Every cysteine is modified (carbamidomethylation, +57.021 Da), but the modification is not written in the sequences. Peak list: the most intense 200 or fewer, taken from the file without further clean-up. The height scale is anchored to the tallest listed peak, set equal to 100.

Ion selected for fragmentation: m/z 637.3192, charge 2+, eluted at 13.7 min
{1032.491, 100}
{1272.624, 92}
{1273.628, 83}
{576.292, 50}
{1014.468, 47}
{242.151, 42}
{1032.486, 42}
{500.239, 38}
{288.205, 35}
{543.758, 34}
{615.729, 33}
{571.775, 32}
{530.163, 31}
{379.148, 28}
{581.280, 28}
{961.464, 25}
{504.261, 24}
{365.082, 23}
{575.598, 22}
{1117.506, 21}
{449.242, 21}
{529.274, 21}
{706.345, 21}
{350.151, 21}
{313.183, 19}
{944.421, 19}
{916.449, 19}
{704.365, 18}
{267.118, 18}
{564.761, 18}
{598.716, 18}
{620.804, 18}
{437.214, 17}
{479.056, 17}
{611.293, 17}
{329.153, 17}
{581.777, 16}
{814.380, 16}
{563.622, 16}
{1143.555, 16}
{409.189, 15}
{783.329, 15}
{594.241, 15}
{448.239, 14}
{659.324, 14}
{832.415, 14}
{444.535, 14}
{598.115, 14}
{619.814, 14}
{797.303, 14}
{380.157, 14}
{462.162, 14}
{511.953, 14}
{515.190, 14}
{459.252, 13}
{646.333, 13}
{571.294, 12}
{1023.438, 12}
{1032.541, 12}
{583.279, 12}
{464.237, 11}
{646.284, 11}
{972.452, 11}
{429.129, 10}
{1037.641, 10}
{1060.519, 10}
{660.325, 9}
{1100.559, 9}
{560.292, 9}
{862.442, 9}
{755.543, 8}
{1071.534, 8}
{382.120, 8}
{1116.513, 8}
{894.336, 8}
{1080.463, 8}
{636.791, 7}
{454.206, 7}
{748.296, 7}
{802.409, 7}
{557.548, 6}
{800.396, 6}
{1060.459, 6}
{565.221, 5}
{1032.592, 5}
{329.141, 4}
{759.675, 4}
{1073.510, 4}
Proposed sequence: LQAEQQQCLR
Confidence: 0.99
PTMs: only the fixed ones
Monoisotopic mass: 1272.6245 Da
Mass error: -0.5 ppm
Backbone bonds with an ion: 7 of 9
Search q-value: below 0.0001
Protein: Polyphosphate kinase (ppk, Q57E01)
Species: Brucella abortus
Observed mass: 1272.624 Da
Residues whose order the peaks leave open: L1-Q2, L9-R10
Ions assigned: 242.151 b(2); 288.205 y(2); 313.183 b(3); 448.239 y(3); 571.775 y(9)-H2O^2; 576.292 y(4); 704.365 y(5); 832.415 y(6); 944.421 y(7)-NH3; 961.464 y(7); 1014.468 y(8)-H2O; 1032.491 y(8)

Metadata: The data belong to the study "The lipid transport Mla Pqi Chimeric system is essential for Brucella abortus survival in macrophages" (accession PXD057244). The sample material stems from Brucella abortus. Recorded for this sample: material: cell lysate; extract: Strep-tag affinity pull-down of MpcA (MagStrep XT beads). Proteolytic enzyme: trypsin. The mass spectrometer was timsTOF Pro.